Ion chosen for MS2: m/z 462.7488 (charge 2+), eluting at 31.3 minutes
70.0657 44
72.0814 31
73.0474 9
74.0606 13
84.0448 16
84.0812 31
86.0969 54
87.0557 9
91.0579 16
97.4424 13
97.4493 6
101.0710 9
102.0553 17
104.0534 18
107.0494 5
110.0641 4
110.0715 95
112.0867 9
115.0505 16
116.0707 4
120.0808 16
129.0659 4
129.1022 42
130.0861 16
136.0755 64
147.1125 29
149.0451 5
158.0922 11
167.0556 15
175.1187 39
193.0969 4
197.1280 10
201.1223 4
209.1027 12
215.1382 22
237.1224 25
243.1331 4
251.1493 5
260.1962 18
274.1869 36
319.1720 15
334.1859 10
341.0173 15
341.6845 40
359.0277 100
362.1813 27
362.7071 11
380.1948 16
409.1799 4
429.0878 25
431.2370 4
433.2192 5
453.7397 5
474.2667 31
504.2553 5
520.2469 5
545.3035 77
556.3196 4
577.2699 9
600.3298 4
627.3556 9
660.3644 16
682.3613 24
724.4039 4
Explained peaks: 175.1187: y1; 274.1869: y2; 474.2667: y4; 545.3035: y5; 682.3613: y6; 341.6845: y6++; 243.1331: b2; 380.1948: b3; 158.0922: y1-NH3; 362.1813: b3-H2O; 433.2192: b4-H2O; 504.2553: b5-H2O; 102.0553: a1; 215.1382: a2; 453.7397: p-H2O++; 209.1027: int HA; 251.1493: int LH; 409.1799: int HAAE; 72.0814: Imm-V; 84.0448: Imm-E-H2O; 86.0969: Imm-L/I; 110.0715: Imm-H; 112.0867: Imm-R-NH3
Proposed sequence: ELHAAEVR (prob. 99%)
PTMs: none; Calculated mass: 923.4825 Da; Error: +0.6 ppm; Matched intensity: 46%; Bonds covered: 5 of 7; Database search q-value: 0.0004; Residues the ladder does not order: E1-L2, A5-E6

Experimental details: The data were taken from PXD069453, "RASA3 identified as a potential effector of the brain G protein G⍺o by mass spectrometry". The sample was prepared from Mus musculus. Experimental condition: material: whole brain lysate immunoprecipitate; treatment: anti-Gαo IP, GDP; dose: 100 µM nucleotide; extract: gel plug in-gel tryptic digest. Digested with trypsin. Peptides were fragmented with HCD and the spectra were recorded on Q Exactive Plus.